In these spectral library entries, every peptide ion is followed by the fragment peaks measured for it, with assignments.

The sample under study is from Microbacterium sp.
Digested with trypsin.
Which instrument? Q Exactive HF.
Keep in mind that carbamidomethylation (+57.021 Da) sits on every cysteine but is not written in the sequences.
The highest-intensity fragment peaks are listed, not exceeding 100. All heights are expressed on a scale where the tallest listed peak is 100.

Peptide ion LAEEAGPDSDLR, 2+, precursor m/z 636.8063
107.581 12.4
110.072 13.8
157.134 72.4 a2+
175.119 13.9 y1+
185.128 91.7 b2+
201.088 22.9 int(AE)
213.966 12.3
241.080 12.2
260.140 14.0
288.203 90.6 y2+
312.116 13.0
490.264 14.7 y4+
702.345 45.4 y6+
759.363 100.0 y7+
830.401 61.4 y8+
959.443 22.4 y9+
1088.475 16.3
Probability: 99%

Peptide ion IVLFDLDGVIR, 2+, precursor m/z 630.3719
120.081 12.5 imm(F)
175.119 35.2 y1+
185.165 100.0 a2+
213.160 82.7 b2+
233.164 15.6
302.523 13.6
444.292 34.4 y4+
672.403 11.9 y6+
746.354 9.1
787.436 36.2 y7+
934.499 34.2 y8+
1047.588 37.5 y9+
Probability: 99%